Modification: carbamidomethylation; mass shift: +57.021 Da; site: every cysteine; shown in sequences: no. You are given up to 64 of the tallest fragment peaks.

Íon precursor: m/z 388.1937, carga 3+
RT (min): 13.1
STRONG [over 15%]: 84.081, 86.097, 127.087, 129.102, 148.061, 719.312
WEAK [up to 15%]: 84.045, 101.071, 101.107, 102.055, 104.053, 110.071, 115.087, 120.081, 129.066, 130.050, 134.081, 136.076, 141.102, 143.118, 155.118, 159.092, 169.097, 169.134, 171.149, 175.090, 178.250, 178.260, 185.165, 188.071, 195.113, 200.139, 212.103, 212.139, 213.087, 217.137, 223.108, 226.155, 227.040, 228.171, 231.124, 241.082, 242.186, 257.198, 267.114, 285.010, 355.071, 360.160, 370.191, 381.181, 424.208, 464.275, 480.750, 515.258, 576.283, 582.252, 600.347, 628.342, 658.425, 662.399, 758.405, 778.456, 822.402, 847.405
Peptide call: AMLKHRDYE (confidence 0.99)
Elemental formula: C50H79N15O15S
Calculated monoisotopic mass: 1161.5601 Da
Mass error: -0.7 ppm
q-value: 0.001
Protein: Alpha-actinin-4 (ACTN4, O43707)
Position in protein: 434-442
Protein's organism: Homo sapiens
Precursor neutral mass: 1161.559 Da
Identified fragments:
  148.061 y1
  582.252 y4
  719.312 y5
  360.160 y5^2
  847.405 y6
  424.208 y6^2
  480.750 y7^2
  130.050 y1-H2O
  175.090 a2
  84.045 imm. E-H2O
  84.081 imm. K-NH3
  86.097 imm. L/I
  101.107 imm. K
  102.055 imm. E
  104.053 imm. M
  110.071 imm. H
  136.076 imm. Y

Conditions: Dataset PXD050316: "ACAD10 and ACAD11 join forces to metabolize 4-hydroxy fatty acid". Organism: Homo sapiens. Sample details: material: cell lysate affinity pull-down; extract: anti-HA pull-down. Digestion protease: Glu-C. Data were collected with HCD fragmentation on Orbitrap Fusion Lumos.